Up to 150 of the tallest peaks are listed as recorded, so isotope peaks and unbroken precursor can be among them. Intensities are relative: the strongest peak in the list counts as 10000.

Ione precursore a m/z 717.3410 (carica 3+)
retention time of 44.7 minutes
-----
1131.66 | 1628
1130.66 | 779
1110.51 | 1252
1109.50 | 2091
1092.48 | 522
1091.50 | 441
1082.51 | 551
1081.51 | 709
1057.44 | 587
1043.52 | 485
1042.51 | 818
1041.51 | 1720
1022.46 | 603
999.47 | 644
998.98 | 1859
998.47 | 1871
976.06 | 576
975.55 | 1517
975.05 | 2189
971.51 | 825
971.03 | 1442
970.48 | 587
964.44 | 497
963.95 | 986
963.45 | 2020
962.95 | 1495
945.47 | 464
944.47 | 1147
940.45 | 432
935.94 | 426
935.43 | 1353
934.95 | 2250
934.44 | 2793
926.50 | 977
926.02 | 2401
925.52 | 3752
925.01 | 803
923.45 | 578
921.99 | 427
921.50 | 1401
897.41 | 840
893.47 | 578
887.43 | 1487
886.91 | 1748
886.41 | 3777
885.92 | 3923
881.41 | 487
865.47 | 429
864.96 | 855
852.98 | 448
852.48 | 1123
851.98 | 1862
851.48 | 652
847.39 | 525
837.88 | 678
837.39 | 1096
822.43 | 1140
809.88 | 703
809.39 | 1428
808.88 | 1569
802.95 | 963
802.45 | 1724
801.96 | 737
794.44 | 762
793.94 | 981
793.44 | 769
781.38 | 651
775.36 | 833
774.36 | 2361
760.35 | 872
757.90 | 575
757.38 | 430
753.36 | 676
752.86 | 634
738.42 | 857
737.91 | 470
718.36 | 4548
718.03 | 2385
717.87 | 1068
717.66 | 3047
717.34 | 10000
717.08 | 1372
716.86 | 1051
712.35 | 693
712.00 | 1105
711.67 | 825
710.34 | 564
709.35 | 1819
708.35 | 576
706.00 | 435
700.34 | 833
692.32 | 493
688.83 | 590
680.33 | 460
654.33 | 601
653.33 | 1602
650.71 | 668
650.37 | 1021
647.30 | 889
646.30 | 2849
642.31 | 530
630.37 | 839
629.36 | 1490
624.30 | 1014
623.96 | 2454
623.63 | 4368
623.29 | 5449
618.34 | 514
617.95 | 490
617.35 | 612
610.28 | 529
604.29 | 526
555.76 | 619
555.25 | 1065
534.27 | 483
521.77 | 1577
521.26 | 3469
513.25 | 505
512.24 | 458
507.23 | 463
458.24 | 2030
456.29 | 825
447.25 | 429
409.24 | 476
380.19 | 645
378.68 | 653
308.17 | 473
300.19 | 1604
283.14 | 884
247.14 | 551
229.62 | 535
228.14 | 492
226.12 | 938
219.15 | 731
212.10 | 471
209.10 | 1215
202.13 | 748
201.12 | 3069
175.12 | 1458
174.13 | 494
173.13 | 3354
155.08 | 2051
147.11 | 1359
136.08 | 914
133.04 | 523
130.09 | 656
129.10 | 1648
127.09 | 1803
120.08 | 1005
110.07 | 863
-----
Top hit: unknown
Measured neutral mass: 2149.001 Da

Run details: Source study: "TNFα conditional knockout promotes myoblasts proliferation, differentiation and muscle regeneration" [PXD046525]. The origin of the sample is Mus musculus. Conditions of this sample: material: primary myoblasts; genotype: floxed control (Tnf flox); time: 2 days differentiation; extract: nuclear protein fraction. The protein sample was treated with trypsin for digestion. Run on Orbitrap Exploris 480, fragmented with HCD.